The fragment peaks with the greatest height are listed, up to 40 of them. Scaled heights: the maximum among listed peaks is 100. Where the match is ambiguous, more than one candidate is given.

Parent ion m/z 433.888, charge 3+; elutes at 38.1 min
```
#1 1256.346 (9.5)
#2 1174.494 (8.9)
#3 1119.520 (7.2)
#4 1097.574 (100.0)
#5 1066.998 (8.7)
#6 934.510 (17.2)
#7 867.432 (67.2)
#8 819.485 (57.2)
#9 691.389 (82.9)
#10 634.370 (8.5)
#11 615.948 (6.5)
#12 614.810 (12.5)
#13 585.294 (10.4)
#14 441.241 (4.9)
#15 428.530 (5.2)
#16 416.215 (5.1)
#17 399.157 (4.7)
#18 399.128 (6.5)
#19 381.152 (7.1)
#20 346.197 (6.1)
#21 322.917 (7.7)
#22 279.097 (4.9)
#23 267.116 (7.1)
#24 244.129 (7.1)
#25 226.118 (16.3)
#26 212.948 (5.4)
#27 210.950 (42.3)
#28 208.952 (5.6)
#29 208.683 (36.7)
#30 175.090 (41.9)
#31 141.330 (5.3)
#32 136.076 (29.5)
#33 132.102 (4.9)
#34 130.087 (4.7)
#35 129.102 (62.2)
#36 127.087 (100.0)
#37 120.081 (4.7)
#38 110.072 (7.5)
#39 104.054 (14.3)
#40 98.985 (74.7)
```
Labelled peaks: 104.054 -> imm(M), 120.081 -> imm(F), 129.102 -> y1-H2O, 130.087 -> y1-NH3, 136.076 -> imm(Y), 175.090 -> a2, 244.129 -> internal-DK, 279.097 -> internal-YD, 346.197 -> y6++, 614.810 -> y10++, 634.370 -> y5, 691.389 -> y6, 819.485 -> y7, 934.510 -> y8, 1097.574 -> y9
Best match: AMYDKGPFRSK (high)
Modifications: none; Molecular formula: C58H90N16O16S; Monoisotopic mass: 1298.6441 Da; Intensity explained: 49%; Bonds covered: 6 of 10

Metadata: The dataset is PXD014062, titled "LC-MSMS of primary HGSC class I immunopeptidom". The biological source of the sample is Homo sapiens. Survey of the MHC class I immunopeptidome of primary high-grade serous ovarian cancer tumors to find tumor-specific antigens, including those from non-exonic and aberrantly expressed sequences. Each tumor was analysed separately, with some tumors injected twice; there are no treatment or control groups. Digestion: none; peptides measured without protease treatment. For these measurements the instrument was Q Exactive HF.